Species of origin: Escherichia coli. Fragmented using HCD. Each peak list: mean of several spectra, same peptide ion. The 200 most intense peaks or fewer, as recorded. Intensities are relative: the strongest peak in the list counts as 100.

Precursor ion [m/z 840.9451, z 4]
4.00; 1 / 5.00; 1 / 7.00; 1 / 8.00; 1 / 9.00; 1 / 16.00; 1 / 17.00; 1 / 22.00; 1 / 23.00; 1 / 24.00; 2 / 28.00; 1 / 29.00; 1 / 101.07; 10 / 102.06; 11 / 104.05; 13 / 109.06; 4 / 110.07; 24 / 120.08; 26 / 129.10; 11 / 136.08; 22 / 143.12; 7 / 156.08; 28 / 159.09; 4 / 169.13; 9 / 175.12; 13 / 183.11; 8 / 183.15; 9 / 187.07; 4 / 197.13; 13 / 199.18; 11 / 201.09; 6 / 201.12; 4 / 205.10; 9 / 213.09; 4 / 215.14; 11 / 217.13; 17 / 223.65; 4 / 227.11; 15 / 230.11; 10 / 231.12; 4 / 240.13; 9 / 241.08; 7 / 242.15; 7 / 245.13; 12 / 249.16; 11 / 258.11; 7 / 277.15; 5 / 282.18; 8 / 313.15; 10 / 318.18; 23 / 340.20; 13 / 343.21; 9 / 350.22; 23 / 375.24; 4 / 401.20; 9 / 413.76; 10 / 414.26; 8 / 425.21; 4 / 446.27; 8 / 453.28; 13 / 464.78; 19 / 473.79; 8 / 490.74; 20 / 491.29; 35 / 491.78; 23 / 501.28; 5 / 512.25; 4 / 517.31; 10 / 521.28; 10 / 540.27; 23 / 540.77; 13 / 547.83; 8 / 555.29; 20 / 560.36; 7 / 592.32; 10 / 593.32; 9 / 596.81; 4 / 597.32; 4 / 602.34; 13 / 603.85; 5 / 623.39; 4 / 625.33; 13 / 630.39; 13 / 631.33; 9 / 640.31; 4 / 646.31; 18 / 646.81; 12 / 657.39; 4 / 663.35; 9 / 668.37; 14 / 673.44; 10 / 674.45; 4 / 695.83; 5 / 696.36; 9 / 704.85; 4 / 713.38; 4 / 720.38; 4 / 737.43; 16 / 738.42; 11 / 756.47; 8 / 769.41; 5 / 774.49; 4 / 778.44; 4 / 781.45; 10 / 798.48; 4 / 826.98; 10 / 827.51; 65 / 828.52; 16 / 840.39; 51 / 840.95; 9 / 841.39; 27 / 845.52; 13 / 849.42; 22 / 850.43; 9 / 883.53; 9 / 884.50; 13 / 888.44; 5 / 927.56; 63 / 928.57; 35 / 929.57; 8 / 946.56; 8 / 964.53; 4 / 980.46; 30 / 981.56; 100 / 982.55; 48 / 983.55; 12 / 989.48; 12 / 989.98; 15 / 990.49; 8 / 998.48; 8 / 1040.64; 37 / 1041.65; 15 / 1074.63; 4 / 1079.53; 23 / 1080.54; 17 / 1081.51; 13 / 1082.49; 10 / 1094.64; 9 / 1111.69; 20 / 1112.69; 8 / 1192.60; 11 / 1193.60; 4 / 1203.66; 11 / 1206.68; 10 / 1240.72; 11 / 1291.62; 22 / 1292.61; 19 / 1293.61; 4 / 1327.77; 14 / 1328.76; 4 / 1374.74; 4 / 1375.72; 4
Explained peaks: y1 at 156.08, y2 at 227.11, y3 at 340.20, y4 at 453.28, y6 at 623.39, y7 at 737.43, y8 at 884.50, y9 at 981.56, y9^2 at 491.29, y10 at 1094.64, y10^2 at 547.83, y21^2 at 1079.53, b3 at 350.22, b5 at 560.36, b6 at 673.44, b7 at 774.49, b8 at 845.52, b9 at 946.56, b9^2 at 473.79, b10 at 1074.63, b11 at 1203.66, b11^2 at 602.34, b13 at 1374.74, b14^2 at 769.41, b19^2 at 998.48, y9-NH3 at 964.53, b4-H2O^2 at 215.14, b7-H2O at 756.47, b8-H2O at 827.51, b9-H2O^2 at 464.78, b19-H2O^2 at 989.48, b19-NH3^2 at 989.98, p^4 at 840.95, int IS-H2O at 183.11, int EG at 187.07, int IS at 201.12, int PF-CO at 217.13, int TQ at 230.11, int PF at 245.13, int QE at 258.11, int ALP at 282.18, int TEGI at 401.20, imm. Q at 101.07, imm. E at 102.06, imm. H at 110.07, imm. F at 120.08, imm. Y at 136.08, int TQ 13C at 231.12, y9^2 13C at 491.78, b6 13C at 674.45, y7 13C at 738.42, b8-H2O 13C at 828.52, y9 13C at 982.55, y9 13C2 at 983.55, b19-NH3^2 13C at 990.49
Proposed peptide: VLHPLLTATQEGNYNGTEGISALPFNGIILAH
Posterior probability: 99%
Mods: none
Calculated monoisotopic mass: 3359.7514 Da
Matched intensity: 45%
Bonds covered: 20 of 31
Organism: Escherichia coli
Order taken from the database: V1-H3, P4-L5, G12-N13, N15-G19, I20-A22, G27-I28